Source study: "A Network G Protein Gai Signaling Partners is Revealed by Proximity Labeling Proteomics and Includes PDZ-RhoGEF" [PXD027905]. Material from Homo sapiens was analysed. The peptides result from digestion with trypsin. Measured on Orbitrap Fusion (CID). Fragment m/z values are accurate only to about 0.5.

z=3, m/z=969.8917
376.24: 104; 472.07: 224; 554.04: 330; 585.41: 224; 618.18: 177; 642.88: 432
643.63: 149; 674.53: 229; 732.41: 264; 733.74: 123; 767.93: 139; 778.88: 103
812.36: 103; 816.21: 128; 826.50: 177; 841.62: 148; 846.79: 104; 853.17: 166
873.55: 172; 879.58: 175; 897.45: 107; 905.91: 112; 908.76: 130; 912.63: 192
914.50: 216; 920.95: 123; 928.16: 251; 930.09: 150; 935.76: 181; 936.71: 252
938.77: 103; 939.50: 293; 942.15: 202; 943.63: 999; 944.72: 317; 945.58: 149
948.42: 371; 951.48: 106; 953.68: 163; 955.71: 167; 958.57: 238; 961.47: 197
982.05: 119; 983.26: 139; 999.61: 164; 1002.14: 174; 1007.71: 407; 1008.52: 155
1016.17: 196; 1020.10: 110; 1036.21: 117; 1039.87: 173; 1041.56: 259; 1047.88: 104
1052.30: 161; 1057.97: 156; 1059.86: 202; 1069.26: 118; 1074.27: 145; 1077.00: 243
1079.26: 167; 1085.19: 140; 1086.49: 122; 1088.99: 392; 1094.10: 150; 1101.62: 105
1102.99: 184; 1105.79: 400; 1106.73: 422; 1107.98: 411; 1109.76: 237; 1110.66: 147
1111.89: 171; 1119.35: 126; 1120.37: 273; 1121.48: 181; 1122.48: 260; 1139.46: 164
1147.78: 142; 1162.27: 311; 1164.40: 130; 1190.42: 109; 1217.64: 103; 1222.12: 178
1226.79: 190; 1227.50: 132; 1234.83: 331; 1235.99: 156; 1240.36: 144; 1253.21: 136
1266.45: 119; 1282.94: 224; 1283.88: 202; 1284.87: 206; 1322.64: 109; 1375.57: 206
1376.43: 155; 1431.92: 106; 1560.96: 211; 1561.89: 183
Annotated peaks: 376.24 = y1+, 943.63 = y4+, 1106.73 = y5+, 554.04 = y5++, 1234.83 = y6+, 1088.99 = y13++, 1162.27 = y14++, 1226.79 = y15++, 585.41 = b3+, 732.41 = b4+, 879.58 = b5+, 1007.71 = b6+, 642.88 = b8++, 983.26 = b13++, 944.72 = y4+ iso1, 1008.52 = b6+ iso1, 1235.99 = y6+ iso1
Candidate: (tmt)-LLEFFQNYFEIQYPLK(tmt)K(tmt), probability 99%
Mods: a TMT 6/10/11-plex tag on the N-terminus, a TMT 6/10/11-plex tag on K16 and a TMT 6/10/11-plex tag on K17
Elemental formula: C134[13C]12H218N25[15N]3O33
Calculated monoisotopic mass: 2906.6555 Da
Error: -0.8 ppm
Intensity explained: 27%
Bond coverage: 10 of 16
Source protein: Leucyl-cystinyl aminopeptidase (LNPEP, Q9UIQ6)
Position in protein: 400-416
Organism: Homo sapiens
Neutral mass: 2906.653 Da
Order taken from the database: L1-L2, N7-Y8, F9-I11, P14-K16